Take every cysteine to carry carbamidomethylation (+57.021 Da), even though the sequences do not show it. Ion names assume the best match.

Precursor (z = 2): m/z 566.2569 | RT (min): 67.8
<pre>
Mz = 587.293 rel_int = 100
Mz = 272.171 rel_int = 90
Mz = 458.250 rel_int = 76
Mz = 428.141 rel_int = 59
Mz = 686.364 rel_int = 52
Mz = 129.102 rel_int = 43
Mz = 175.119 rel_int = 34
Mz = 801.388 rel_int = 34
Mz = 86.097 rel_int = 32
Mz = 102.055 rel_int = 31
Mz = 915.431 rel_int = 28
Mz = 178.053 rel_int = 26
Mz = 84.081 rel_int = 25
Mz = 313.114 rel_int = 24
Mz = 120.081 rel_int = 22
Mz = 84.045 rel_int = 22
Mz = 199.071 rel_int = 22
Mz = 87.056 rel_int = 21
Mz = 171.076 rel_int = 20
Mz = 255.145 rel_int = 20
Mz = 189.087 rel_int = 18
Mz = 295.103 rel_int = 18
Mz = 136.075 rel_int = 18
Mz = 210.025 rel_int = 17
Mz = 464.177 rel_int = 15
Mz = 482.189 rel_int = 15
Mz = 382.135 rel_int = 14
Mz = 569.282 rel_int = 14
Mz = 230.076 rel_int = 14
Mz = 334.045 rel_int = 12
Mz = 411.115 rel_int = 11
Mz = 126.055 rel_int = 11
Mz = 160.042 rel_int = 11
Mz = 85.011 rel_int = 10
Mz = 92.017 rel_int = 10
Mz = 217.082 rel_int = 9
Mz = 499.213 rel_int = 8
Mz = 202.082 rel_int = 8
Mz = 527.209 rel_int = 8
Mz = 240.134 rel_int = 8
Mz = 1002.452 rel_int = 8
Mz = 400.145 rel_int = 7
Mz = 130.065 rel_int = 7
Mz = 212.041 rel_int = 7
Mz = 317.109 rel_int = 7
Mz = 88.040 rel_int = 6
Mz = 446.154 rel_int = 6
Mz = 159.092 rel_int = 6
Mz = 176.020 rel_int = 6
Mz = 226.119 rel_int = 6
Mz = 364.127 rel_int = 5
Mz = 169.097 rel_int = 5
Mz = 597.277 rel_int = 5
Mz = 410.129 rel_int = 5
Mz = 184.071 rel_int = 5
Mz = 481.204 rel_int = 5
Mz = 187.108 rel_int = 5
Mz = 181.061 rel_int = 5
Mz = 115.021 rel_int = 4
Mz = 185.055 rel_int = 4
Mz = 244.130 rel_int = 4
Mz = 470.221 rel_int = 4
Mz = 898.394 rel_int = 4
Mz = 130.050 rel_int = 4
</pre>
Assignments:
ion	m/z
y1 +R	175.119
y2 +P	272.171
y3 +W	458.250
y4 +E	587.293
y5 +V	686.364
y6 +D	801.388
y7 +N	915.431
b2 +ES	217.082
b4 +ND	446.154
y2-NH3	255.145
y4-H2O	569.282
b2-H2O	199.071
b3-H2O	313.114
b4-H2O	428.141
b5-H2O	527.209
a1	102.055
a2	189.087
int SN-H2O	184.071
int SN	202.082
int ND	230.076
int SND	317.109
immonium E-H2O	84.045
immonium N	87.056
immonium D	88.040
immonium W	159.092
Rank 1: ESNDVEWPR
Assignment confidence: almost certain
Modified residues: none
Elemental formula: C48H70N14O18
Theoretical neutral mass: 1130.4993 Da
Precursor mass error: -0.0 ppm
Bond coverage: 7 of 8
Neutral mass: 1130.499 Da

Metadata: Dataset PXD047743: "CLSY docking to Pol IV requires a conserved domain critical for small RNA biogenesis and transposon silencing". Sample organism: Arabidopsis thaliana. Immunoprecipitation and mass spectrometry of Pol IV complexes from Arabidopsis flowers. NRPD1-3xFLAG variants (wild type, CYC to AAA, YPMF to AAAA) were expressed in nrpd1-3 mutants to test association with CLSY proteins. Non-transgenic wild type controls were used for CLSY IPs. Sample details: material: flowers, immunoprecipitated. Proteins were digested with trypsin. Spectra were acquired on Q Exactive.